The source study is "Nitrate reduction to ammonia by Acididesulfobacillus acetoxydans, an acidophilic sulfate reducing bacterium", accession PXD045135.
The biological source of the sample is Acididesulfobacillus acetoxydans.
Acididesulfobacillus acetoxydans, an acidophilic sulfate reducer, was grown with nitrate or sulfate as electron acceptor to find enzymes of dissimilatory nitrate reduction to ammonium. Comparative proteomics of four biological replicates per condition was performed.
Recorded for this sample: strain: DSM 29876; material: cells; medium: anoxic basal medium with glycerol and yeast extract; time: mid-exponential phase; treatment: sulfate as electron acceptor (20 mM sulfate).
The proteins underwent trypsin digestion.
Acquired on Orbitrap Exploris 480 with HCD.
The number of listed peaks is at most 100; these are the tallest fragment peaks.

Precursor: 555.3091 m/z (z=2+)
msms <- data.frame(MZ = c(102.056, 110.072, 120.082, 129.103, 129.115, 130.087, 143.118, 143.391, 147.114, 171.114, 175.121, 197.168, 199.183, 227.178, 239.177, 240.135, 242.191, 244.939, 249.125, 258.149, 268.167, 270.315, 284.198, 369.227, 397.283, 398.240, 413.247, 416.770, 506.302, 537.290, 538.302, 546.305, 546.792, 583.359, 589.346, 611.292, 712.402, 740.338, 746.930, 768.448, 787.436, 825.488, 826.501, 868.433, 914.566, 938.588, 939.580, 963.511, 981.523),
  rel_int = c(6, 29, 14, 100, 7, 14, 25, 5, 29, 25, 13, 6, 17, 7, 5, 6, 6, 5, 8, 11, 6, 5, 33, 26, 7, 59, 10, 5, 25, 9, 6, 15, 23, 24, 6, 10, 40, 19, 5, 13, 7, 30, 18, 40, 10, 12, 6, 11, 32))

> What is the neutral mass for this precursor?
1108.604 Da, from (m/z − 1.00728) × 2.

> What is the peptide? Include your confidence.
KLKEGFMEK - almost certain, 99%

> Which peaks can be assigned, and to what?
102.056  imm E
120.082  imm F
129.103  y1-H2O
130.087  y1-NH3
147.114  y1
242.191  b2
258.149  y2-H2O
546.305  prec-H2O^2+
546.792  prec-NH3^2+
611.292  y5
740.338  y6
868.433  y7
963.511  b8
981.523  y8
Probable second peptide in the scan: AVIIEGKPPGK (2+, m/z 554.85): b2 171.114, b3 284.198, b4 397.283, y6 583.359, y8 825.488